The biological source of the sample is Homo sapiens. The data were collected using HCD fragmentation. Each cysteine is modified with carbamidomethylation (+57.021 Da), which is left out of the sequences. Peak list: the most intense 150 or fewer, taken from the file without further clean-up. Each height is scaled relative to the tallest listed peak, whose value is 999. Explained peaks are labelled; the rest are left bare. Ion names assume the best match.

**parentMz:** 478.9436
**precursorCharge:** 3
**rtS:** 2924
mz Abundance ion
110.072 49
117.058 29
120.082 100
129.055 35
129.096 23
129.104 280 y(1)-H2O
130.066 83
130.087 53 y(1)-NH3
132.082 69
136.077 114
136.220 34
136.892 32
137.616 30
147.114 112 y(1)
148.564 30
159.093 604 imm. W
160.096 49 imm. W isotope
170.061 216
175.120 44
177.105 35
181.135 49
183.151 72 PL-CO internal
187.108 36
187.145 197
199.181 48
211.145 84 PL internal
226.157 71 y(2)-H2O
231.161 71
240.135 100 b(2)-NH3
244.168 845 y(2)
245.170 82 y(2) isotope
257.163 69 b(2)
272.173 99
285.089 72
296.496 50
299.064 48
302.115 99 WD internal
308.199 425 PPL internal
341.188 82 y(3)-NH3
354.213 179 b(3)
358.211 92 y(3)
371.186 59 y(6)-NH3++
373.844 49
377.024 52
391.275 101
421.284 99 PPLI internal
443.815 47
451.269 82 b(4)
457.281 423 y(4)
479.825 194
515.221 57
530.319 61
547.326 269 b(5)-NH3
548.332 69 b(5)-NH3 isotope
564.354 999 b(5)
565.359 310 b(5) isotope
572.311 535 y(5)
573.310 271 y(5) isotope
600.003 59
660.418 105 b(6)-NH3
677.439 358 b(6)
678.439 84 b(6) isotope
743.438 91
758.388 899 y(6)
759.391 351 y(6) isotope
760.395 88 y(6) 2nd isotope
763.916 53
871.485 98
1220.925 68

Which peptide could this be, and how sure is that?
  KQPPLIWDVNPK: 0.99

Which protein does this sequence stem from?
CMP-N-acetylneuraminate-beta-galactosamide-alpha-2,3-sialyltransferase 4 (ST3GAL4, Q11206), residues 216 to 227.

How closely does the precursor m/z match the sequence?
+4.1 ppm, based on a calculated m/z of 478.9416.

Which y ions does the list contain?
y1, y2, y3, y4, y5 and y6.